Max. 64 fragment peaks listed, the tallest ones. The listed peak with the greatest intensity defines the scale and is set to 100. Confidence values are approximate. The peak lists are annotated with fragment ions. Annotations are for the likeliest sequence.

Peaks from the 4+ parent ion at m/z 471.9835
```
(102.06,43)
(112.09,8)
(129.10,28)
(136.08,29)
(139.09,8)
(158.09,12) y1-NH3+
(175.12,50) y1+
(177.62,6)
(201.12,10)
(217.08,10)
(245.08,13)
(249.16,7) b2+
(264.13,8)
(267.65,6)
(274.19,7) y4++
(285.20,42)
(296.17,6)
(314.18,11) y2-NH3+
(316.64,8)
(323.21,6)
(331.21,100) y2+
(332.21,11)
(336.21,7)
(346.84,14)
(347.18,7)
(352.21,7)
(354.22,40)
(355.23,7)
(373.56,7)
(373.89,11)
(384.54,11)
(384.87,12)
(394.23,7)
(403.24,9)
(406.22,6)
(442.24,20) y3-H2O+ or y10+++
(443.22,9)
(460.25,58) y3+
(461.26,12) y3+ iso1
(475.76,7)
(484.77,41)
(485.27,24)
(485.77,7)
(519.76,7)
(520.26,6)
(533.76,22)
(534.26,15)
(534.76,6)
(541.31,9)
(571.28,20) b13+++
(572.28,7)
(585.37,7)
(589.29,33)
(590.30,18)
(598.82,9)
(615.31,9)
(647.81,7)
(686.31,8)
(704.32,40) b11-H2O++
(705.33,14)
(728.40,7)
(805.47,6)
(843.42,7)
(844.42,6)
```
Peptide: M(+15.99)TRREIDSWFSERR (confidence 0.98)
Calculated monoisotopic mass: 1883.9061 Da
Error: -0.6 ppm
Matched intensity: 33%
Protein match: Zinc fingers and homeoboxes protein 3 (ZHX3, Q9H4I2)
Position in protein: 651-664
Taxon: Homo sapiens

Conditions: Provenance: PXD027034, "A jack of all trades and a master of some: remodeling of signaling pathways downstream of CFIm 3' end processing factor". Species of origin: Homo sapiens. The study examines the signalling pathways downstream of the mammalian 3' end processing factor CFIm. Human cell lines with siRNA knockdown or stable overexpression of CFIm25 (NUDT21) or CFIm68 (CPSF6) were profiled by multi-omics, including TMT-labelled proteome and phosphoproteome analysis. These runs are phosphopeptide-enriched TMT pools that each combine several conditions. Sample conditions: material: cultured cells (cell line). The mass spectrometer was Q Exactive HF. Fragment m/z values are accurate only to about 0.5.